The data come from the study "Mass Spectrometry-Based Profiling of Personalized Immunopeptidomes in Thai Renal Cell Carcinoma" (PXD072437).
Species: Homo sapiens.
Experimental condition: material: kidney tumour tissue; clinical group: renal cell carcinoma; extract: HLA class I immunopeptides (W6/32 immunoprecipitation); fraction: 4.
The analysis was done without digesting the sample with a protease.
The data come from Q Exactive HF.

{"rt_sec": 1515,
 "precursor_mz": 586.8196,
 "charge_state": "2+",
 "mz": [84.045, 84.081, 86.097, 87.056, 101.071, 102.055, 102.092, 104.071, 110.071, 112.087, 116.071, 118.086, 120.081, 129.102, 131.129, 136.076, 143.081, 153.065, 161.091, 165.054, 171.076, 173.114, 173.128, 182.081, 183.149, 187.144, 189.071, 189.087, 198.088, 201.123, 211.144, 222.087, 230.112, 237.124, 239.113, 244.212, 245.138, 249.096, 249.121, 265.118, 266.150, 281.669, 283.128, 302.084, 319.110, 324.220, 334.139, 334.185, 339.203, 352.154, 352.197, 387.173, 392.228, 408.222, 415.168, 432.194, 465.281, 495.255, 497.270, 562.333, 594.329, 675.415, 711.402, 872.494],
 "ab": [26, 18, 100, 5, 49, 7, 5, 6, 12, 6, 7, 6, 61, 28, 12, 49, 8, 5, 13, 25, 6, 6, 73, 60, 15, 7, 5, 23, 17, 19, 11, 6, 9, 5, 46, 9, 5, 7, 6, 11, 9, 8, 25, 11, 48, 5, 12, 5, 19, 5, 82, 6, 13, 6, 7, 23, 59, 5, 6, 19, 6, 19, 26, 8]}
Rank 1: THLLPIQSTY
Assignment confidence: 0.99
Runners-up: none close
Mods: none | Chemical formula: C54H85N13O16 | Precursor error: +0.8 ppm | Share of listed intensity explained: 54% | Cleavages seen: 7 of 9 | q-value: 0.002 | Protein match: NK-tumor recognition protein (NKTR, P30414) | Residues: 641-650
What each peak is: y1 (182.081); y2 (283.128); b2 (239.113); b3 (352.197); b4 (465.281); b5 (562.333); b5²⁺ (281.669); b6 (675.415); y2-H2O (265.118); b3-H2O (334.185); b8-H2O (872.494); ST-CO internal (161.091); ST-H2O internal (171.076); LP-CO internal (183.149); ST internal (189.087); LP internal (211.144); PIQ internal (339.203); Q-NH3 immonium (84.045); L/I immonium (86.097); Q immonium (101.071); H immonium (110.071); Y immonium (136.076)